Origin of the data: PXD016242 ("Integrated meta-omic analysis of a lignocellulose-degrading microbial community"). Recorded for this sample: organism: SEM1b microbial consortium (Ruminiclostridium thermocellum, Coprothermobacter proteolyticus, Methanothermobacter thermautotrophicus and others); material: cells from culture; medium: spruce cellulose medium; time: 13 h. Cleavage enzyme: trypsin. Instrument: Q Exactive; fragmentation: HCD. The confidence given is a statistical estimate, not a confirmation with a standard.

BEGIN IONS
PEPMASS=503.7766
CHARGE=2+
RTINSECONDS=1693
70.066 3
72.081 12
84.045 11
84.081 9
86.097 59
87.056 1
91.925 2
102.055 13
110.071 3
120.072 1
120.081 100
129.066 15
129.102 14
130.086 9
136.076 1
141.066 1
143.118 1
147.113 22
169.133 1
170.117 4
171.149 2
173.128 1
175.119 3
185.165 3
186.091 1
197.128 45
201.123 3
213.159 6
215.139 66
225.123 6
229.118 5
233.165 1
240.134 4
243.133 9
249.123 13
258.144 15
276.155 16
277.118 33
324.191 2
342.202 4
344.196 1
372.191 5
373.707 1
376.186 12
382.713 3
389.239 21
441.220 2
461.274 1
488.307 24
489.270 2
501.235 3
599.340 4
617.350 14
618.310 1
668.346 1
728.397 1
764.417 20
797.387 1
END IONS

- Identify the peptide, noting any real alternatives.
  EIFEVLEK, secure

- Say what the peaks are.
  72.081 -> immonium V, 84.045 -> immonium E-H2O, 84.081 -> immonium K-NH3, 86.097 -> immonium L/I, 102.055 -> a1, 120.081 -> immonium F, 129.102 -> y1-H2O, 130.086 -> y1-NH3, 147.113 -> y1, 185.165 -> VL-CO internal, 201.123 -> EV-CO internal, 213.159 -> VL internal, 215.139 -> a2, 225.123 -> b2-H2O, 229.118 -> EV internal, 243.133 -> b2, 249.123 -> FE-CO internal, 258.144 -> y2-H2O, 276.155 -> y2, 277.118 -> FE internal, 324.191 -> EVL-H2O internal, 342.202 -> EVL internal, 372.191 -> b3-H2O, 373.707 -> y6-H2O 2+, 376.186 -> FEV internal, 382.713 -> y6 2+, 389.239 -> y3, 488.307 -> y4, 489.270 -> IFEV internal, 501.235 -> b4-H2O, 599.340 -> y5-H2O, 617.350 -> y5, 618.310 -> b5, 764.417 -> y6

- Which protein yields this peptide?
  Aminotransferase (Cthe_0580, A3DCY7, Acetivibrio thermocellus), residues 193 to 200.

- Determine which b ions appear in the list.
  b2 and b5.

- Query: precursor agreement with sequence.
  Against the calculated m/z of 503.7764, the error is +0.4 ppm.

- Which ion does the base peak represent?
  The signal at m/z 120.081 is annotated immonium F: the immonium ion of phenylalanine.